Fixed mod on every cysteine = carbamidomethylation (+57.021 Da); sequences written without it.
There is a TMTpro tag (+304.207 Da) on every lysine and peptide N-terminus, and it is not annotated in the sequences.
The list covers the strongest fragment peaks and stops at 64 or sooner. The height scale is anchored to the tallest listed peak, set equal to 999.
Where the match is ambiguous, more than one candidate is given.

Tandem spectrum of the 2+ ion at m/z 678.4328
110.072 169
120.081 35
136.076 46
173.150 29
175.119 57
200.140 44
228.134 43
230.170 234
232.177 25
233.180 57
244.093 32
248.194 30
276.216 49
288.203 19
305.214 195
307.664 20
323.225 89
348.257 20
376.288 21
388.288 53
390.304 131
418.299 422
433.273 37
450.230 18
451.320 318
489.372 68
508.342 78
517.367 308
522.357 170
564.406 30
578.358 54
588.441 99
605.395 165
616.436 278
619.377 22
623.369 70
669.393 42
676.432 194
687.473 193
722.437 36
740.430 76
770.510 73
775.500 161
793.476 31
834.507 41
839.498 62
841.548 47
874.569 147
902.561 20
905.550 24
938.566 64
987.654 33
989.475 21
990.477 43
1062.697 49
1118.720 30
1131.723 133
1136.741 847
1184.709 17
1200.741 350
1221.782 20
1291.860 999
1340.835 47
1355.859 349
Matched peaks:
y1 +K 451.320
y2 +A 522.357
y3 +M(ox) 669.393
y4 +A 740.430
y5 +V 839.498
y6 +V 938.566
b1 +L 418.299
b2 +V 517.367
b3 +V 616.436
b4 +A 687.473
b5 +M(ox) 834.507
b6 +A 905.550
y3-CH4SO 605.395
y4-CH4SO 676.432
y5-CH4SO 775.500
y6-CH4SO 874.569
b5-CH4SO 770.510
b6-CH4SO 841.548
a1 390.304
a2 489.372
a3 588.441
prec 1355.859
cleaved tag 305.214
Best candidate: LVVAM(ox)AK (0.99)
Monoisotopic mass: 1354.8503 Da
Intensity explained: 47%
Cleavages seen: 6 of 6
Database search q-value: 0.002
Protein: Enoyl-CoA hydratase, mitochondrial (ECHS1, A0A9F2Q4D5)
Protein positions: 208-214
Stretches of unproven order: none

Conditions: The sample material stems from Python bivittatus. Recorded for this sample: material: heart ventricle tissue; mixed: pooled feeding timepoints (TMT multiplex). The digest was prepared with trypsin. MS/MS acquired on Q Exactive HF-X. Peaks come from MaxQuant's processed lists, in which most multiply charged fragments are given as 1+.